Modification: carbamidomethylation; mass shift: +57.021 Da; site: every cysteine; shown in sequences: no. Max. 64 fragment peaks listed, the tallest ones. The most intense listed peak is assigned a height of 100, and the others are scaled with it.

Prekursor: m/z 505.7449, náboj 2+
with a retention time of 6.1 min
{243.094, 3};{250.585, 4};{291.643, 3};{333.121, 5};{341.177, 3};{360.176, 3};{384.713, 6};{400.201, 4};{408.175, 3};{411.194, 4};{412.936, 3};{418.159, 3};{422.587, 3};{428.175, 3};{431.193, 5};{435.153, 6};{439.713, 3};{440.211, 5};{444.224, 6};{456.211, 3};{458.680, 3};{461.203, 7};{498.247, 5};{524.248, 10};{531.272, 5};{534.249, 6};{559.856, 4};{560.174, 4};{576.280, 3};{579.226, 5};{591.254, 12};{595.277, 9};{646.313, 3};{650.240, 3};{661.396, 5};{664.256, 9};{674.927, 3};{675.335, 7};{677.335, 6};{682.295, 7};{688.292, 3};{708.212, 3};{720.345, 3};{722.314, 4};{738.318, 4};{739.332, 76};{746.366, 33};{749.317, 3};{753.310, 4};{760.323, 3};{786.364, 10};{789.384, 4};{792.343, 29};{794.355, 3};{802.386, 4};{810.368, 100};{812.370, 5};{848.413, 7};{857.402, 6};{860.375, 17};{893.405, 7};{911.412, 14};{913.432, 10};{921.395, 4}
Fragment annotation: y5 595.277, y7 +GS 739.332, y8 +A 810.368, y9 +T 911.412, y9(2+) 456.211, y7-CH4SO 675.335, y8-CH4SO 746.366, y9-H2O 893.405, internal-SAEM[+15.9949] 435.153
Hits:
1) VTAGSAEM[+15.9949]TK (99%)
Theoretical neutral mass: 1009.4750 Da
Share of listed intensity explained: 46%
Bonds covered: 4 of 9
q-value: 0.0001
Source protein: Flavodoxin reductase (BKM63_06250, A0A1J7CLM8)
Taxon: Flavobacterium johnsoniae

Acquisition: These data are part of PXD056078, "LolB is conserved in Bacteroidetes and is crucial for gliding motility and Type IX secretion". The sample analysed here came from Flavobacterium johnsoniae. Digested with trypsin. Spectra from timsTOF Pro.